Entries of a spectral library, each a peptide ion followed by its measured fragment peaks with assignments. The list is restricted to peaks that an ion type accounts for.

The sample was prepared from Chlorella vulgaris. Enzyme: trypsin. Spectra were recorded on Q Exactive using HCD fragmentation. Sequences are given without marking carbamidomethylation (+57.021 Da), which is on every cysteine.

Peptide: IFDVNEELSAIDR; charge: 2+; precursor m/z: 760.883
102.0552 (rel. int. 9) (E immonium),
120.0808 (rel. int. 98) (F immonium),
175.1187 (rel. int. 56) (y1),
187.1076 (rel. int. 20) (internal-DV-CO),
215.1029 (rel. int. 9) (internal-DV),
233.1645 (rel. int. 87) (a2),
244.0918 (rel. int. 13) (internal-NE),
261.1592 (rel. int. 37) (b2),
263.1019 (rel. int. 20) (internal-FD),
290.1449 (rel. int. 14) (y2),
373.1342 (rel. int. 10) (internal-NEE),
376.1862 (rel. int. 100) (b3),
403.2310 (rel. int. 8) (y3),
447.2617 (rel. int. 13) (a4),
474.2659 (rel. int. 22) (y4),
475.2594 (rel. int. 9) (b4),
561.2984 (rel. int. 47) (y5),
674.3823 (rel. int. 48) (y6),
803.4246 (rel. int. 60) (y7),
914.4585 (rel. int. 8) (y8-H2O),
932.4653 (rel. int. 38) (y8),
1029.4836 (rel. int. 15) (b9-H2O),
1046.5093 (rel. int. 94) (y9),
1145.5786 (rel. int. 35) (y10),
1243.5787 (rel. int. 10) (y11-NH3),
1260.6069 (rel. int. 77) (y11),
1407.6687 (rel. int. 15) (y12)
Match confidence: 99%

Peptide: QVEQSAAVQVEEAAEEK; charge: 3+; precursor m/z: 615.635
101.0714 (rel. int. 80) (a1),
102.0554 (rel. int. 55) (E immonium),
129.1023 (rel. int. 100) (y1-H2O),
130.0866 (rel. int. 28) (y1-NH3),
147.1130 (rel. int. 43) (y1),
200.1398 (rel. int. 28) (a2),
211.1080 (rel. int. 33) (b2-NH3),
228.1339 (rel. int. 31) (b2),
258.1452 (rel. int. 27) (y2-H2O),
276.1561 (rel. int. 25) (y2),
476.2381 (rel. int. 25) (y4),
547.2747 (rel. int. 36) (y5),
676.3177 (rel. int. 28) (y6),
714.3419 (rel. int. 36) (b7),
805.3549 (rel. int. 46) (y7),
904.4270 (rel. int. 55) (y8)
Match confidence: 99%

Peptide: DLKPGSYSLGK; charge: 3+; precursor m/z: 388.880
129.1022 (rel. int. 90) (y1-H2O),
130.0863 (rel. int. 16) (y1-NH3),
136.0756 (rel. int. 100) (Y immonium),
147.1127 (rel. int. 24) (y1),
155.0817 (rel. int. 7) (internal-PG),
171.1129 (rel. int. 5) (internal-LG),
186.1235 (rel. int. 15) (y2-H2O),
187.1078 (rel. int. 6) (y2-NH3),
201.1231 (rel. int. 68) (a2),
204.1340 (rel. int. 65) (y2),
229.1177 (rel. int. 5) (b2),
242.1128 (rel. int. 9) (internal-PGS),
317.2173 (rel. int. 20) (y3),
370.2080 (rel. int. 6) (internal-KPGS),
404.2505 (rel. int. 41) (y4),
404.7132 (rel. int. 7) (y8 2+),
460.2525 (rel. int. 5) (y9-NH3 2+),
468.7607 (rel. int. 8) (y9 2+),
511.2891 (rel. int. 5) (b5),
567.3129 (rel. int. 7) (y5),
580.3075 (rel. int. 8) (b6-H2O),
598.3195 (rel. int. 11) (b6),
711.3668 (rel. int. 7) (y7),
808.4189 (rel. int. 16) (y8)
Match confidence: 99%

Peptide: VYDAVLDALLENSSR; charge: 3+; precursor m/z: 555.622
136.0757 (rel. int. 56) (Y immonium),
143.1180 (rel. int. 10) (internal-AV-CO),
171.1131 (rel. int. 10) (internal-AV),
175.1189 (rel. int. 22) (y1),
187.0720 (rel. int. 16) (internal-DA),
229.1178 (rel. int. 12) (internal-LD),
235.1440 (rel. int. 28) (a2),
262.1509 (rel. int. 10) (y2),
263.1376 (rel. int. 9) (b2),
279.0974 (rel. int. 9) (internal-YD),
286.1395 (rel. int. 20) (internal-DAV),
300.1548 (rel. int. 15) (internal-LDA),
349.1821 (rel. int. 12) (y3),
350.1349 (rel. int. 17) (internal-YDA),
378.1664 (rel. int. 17) (b3),
399.2257 (rel. int. 9) (internal-DAVL),
446.1973 (rel. int. 12) (y4-NH3),
449.2029 (rel. int. 27) (b4),
463.2258 (rel. int. 57) (y4),
574.2565 (rel. int. 13) (y5-H2O),
575.2461 (rel. int. 9) (y5-NH3),
592.2685 (rel. int. 100) (y5),
705.3525 (rel. int. 92) (y6),
776.3871 (rel. int. 10) (b7),
818.4376 (rel. int. 16) (y7),
889.4730 (rel. int. 10) (y8),
1004.5018 (rel. int. 14) (y9),
1117.5790 (rel. int. 9) (y10)
Match confidence: 99%